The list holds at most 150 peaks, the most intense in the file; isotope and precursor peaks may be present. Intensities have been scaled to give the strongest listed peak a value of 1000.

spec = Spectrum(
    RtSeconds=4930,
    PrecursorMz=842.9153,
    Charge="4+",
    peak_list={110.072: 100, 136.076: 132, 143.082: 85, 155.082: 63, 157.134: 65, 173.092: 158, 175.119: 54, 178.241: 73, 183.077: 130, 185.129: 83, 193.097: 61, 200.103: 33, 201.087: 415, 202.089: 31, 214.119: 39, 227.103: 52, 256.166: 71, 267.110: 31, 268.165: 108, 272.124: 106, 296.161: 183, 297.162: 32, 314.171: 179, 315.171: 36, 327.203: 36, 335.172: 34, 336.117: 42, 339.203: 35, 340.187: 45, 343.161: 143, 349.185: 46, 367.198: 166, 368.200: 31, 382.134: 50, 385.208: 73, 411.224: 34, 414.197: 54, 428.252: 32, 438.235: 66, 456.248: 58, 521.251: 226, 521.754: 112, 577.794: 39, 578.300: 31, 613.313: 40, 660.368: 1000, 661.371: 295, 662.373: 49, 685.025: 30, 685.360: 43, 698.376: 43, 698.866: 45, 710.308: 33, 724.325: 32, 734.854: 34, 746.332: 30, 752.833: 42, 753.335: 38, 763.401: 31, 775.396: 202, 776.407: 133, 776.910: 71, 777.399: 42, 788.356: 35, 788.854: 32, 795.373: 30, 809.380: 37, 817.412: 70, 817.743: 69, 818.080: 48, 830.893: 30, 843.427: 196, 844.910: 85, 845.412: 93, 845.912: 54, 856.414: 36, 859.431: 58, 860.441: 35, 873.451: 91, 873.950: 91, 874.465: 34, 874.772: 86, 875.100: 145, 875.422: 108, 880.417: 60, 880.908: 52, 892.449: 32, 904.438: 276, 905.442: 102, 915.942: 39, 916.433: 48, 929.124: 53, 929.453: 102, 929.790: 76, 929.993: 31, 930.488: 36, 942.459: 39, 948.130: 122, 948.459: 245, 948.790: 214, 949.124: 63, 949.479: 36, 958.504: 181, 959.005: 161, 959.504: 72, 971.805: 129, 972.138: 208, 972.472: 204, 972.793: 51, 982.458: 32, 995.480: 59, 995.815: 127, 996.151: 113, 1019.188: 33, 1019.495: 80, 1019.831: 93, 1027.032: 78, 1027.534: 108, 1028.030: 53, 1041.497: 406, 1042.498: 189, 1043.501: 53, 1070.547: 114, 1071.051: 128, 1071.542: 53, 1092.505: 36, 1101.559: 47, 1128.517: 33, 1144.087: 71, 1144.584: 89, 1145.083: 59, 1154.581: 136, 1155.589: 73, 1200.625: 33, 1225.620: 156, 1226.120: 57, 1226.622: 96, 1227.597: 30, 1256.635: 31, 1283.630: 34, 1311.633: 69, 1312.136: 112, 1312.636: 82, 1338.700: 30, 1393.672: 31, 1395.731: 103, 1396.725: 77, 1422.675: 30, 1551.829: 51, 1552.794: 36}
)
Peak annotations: 175.12 -> y1+ +R, 349.19 -> y3+ +SS, 660.37 -> y6+ +PTL, 775.40 -> y7+ +D, 904.44 -> y8+ +E, 1041.50 -> y9+ +H, 521.25 -> y9++, 1154.58 -> y10+ +I, 577.79 -> y10++, 1225.62 -> y11+ +A, 613.31 -> y11++, 1338.70 -> y12+ +L, 1395.73 -> y13+ +G, 873.45 -> y17++, 929.99 -> y18++ +L, 958.50 -> y19++ +G, 1027.03 -> y20++ +H, 685.03 -> y20+++, 1070.55 -> y21++ +S, 1144.09 -> y22++ +F, 817.41 -> y23+++ +Y, 1311.63 -> y25++ +GD, 929.12 -> y26+++ +Y, 948.13 -> y27+++ +G, 971.81 -> y28+++ +A, 995.48 -> y29+++ +A, 201.09 -> b2+ +EA, 314.17 -> b3+ +I, 385.21 -> b4+ +A, 456.25 -> b5+ +A, 183.08 -> b2-H2O+, 296.16 -> b3-H2O+, 367.20 -> b4-H2O+, 438.24 -> b5-H2O+, 173.09 -> a2+, 428.25 -> a5+, 143.08 -> int AA, 157.13 -> int AI-CO, 185.13 -> int AI, 200.10 -> int AAG, 214.12 -> int AAA, 256.17 -> int AIA, 267.11 -> int HE, 327.20 -> int AIAA, 336.12 -> int YGD, 382.13 -> int HED, 110.07 -> Imm-H, 136.08 -> Imm-Y, 202.09 -> b2+ M+1, 297.16 -> b3-H2O+ M+1, 368.20 -> b4-H2O+ M+1, 521.75 -> y9++ M+1, 578.30 -> y10++ M+1, 661.37 -> y6+ M+1, 662.37 -> y6+ M+2, 685.36 -> y20+++ M+1, 817.74 -> y23+++ M+1, 818.08 -> y23+++ M+2, 873.95 -> y17++ M+1, 905.44 -> y8+ M+1, 929.45 -> y26+++ M+1, 929.79 -> y26+++ M+2, 930.49 -> y18++ M+1, 948.46 -> y27+++ M+1, 948.79 -> y27+++ M+2, 949.12 -> y27+++ M+3, 959.01 -> y19++ M+1, 959.50 -> y19++ M+2, 972.14 -> y28+++ M+1, 972.47 -> y28+++ M+2, 995.82 -> y29+++ M+1, 996.15 -> y29+++ M+2, 1027.53 -> y20++ M+1, 1028.03 -> y20++ M+2, 1042.50 -> y9+ M+1, 1043.50 -> y9+ M+2, 1071.05 -> y21++ M+1, 1144.58 -> y22++ M+1, 1145.08 -> y22++ M+2, 1155.59 -> y10+ M+1, 1226.62 -> y11+ M+1, 1312.14 -> y25++ M+1, 1312.64 -> y25++ M+2, 1396.73 -> y13+ M+1
Candidate sequences:
- EAIAAAGYGDYFSHGLGHGVGLAIHEDPTLSSR - 0.99
Modifications: none; Calculated mass: 3367.6222 Da; Precursor error: +2.9 ppm; Measured neutral mass: 3367.632 Da

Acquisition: The sample is from Moorella thermoacetica ATCC 39073. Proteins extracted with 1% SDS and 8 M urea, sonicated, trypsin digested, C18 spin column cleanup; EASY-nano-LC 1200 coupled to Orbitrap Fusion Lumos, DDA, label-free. Conditions of this sample: strain: ATCC 39073. The digestion used trypsin. Spectra were acquired by HCD fragmentation; the instrument was Orbitrap Fusion Lumos.